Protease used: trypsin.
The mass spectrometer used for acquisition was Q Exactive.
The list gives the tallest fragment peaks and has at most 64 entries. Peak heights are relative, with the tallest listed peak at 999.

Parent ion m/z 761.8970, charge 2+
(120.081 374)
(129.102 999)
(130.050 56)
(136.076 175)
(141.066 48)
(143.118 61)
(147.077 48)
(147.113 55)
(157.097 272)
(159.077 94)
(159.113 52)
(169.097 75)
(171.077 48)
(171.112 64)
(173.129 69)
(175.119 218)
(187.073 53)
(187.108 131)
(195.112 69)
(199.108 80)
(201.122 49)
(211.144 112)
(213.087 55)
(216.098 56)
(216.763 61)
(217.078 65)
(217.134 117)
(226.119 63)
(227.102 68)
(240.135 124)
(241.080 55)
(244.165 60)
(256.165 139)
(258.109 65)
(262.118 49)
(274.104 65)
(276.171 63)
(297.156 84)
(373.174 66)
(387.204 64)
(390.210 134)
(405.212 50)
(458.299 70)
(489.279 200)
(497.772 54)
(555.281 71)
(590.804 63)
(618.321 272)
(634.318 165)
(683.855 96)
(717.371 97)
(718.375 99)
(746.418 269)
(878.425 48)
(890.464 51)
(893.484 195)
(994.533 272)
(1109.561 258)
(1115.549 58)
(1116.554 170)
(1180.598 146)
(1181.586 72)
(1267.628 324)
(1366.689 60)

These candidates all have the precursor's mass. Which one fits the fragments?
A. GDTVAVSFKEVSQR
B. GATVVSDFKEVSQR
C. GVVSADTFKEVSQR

Choice C (GVVSADTFKEVSQR). Ion matches (b and y): 8 for A, 6 for B and 18 for C.

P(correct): 0.99
Matched peaks: 129.102 a(2) | 120.081 imm(F) | 1267.628 y(11) | 618.321 y(5) | 157.097 b(2) | 994.533 y(8) | 746.418 y(6) | 1109.561 y(9) | 175.119 y(1) | 489.279 y(4) | 893.484 y(7) | 1116.554 b(11)-NH3 | 634.318 y(11)^2+ | 1180.598 y(10) | 256.165 b(3) | 390.210 y(3) | 187.108 internal VS | 683.855 y(12)^2+ | 159.077 internal SA | 169.097 internal VS-H2O | 555.281 y(9)^2+ | 373.174 internal VSAD | 274.104 internal SAD | 387.204 internal FKE-H2O | 276.171 internal FK | 590.804 y(10)^2+ | 1366.689 y(12) | 216.098 internal SQ | 497.772 y(8)^2+ | 187.073 internal AD | 159.113 internal VS-CO | 405.212 internal FKE | 141.066 internal SA-H2O